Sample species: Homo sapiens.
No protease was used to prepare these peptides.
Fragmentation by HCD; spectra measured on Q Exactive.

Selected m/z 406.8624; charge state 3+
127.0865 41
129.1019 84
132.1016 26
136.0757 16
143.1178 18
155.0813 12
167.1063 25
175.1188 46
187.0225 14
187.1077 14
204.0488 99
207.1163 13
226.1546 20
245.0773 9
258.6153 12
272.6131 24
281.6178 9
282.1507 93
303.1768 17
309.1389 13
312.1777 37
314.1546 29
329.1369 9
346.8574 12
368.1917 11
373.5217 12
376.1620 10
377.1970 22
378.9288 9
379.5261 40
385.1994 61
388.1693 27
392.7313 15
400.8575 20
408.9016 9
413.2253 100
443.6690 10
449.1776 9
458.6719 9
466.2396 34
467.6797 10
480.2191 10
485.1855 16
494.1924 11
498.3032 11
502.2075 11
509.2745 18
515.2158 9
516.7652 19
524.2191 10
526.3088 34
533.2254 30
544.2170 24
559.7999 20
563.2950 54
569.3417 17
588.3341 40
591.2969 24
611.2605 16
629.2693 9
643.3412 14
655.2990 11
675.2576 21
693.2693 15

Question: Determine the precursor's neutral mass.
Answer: 1217.565 Da [(m/z − 1.00728) × 3].

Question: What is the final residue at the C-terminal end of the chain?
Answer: Arginine, i.e. R.

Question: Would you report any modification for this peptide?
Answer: Yes; oxidation on M2.

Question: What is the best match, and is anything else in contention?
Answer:
* EM[+15.9949]REMLTHR	95%

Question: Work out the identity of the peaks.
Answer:
- y1, 175.1188
- y3^2, 207.1163
- b4-H2O^2, 272.6131
- b4^2, 281.6178
- y2, 312.1777
- precursor-H2O^3, 400.8575
- y3, 413.2253
- y4, 526.3088
- b4-H2O, 544.2170
- b5-CH4SO, 629.2693
- b5-H2O, 675.2576
- b5, 693.2693

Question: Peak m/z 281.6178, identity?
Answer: The ion b4^2 accounts for m/z 281.6178: the first 4 residues (EMRE), charge 2+.

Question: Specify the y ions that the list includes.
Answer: y1, y2, y3 and y4.

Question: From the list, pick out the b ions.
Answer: b4 and b5.

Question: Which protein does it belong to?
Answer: Hypoxia-inducible factor 1-alpha (HIF1A, Q16665), residues 143 to 151.